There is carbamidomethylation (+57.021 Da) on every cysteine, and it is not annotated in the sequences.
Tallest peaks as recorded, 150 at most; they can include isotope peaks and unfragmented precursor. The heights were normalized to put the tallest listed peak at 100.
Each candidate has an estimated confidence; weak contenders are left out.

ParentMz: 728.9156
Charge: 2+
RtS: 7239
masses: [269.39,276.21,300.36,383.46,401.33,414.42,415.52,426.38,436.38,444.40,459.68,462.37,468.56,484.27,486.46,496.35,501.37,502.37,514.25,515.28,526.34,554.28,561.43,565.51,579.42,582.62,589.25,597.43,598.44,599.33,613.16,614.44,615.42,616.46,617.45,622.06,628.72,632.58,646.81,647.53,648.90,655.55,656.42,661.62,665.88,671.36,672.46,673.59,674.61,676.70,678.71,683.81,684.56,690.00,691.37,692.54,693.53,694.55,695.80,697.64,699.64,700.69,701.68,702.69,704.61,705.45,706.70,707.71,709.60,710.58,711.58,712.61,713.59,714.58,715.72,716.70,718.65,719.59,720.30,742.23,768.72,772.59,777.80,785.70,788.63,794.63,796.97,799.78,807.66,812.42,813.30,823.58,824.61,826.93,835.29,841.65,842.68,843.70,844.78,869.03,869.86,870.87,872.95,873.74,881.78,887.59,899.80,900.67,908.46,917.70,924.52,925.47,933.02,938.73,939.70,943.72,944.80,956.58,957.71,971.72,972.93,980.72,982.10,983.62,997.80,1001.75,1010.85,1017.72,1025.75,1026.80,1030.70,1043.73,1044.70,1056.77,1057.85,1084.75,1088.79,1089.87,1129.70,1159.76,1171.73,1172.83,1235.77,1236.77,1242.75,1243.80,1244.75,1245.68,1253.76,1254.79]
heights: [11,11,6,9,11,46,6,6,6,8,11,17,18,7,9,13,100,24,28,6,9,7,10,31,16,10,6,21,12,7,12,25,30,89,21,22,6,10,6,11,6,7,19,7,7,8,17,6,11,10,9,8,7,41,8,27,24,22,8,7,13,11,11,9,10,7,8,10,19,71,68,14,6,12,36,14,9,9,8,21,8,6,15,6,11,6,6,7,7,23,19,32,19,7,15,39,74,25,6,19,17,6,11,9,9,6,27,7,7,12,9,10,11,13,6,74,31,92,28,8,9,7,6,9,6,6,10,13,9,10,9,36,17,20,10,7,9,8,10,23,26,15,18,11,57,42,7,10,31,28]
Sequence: no reliable match
Precursor neutral mass: 1455.817 Da

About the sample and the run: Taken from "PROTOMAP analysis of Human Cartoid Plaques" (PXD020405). The analysed material came from Homo sapiens. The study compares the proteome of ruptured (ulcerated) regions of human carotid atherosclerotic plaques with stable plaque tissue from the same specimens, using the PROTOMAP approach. Sample conditions: material: carotid atherosclerotic plaque tissue; clinical group: carotid atherosclerosis; method: SDS-PAGE in-gel tryptic digest, label-free LC-MS/MS; fraction: gel band 1. Enzyme used for proteolysis: trypsin. The peptide ions were fragmented by CID. Expect fragment mass errors of up to 0.5 m/z.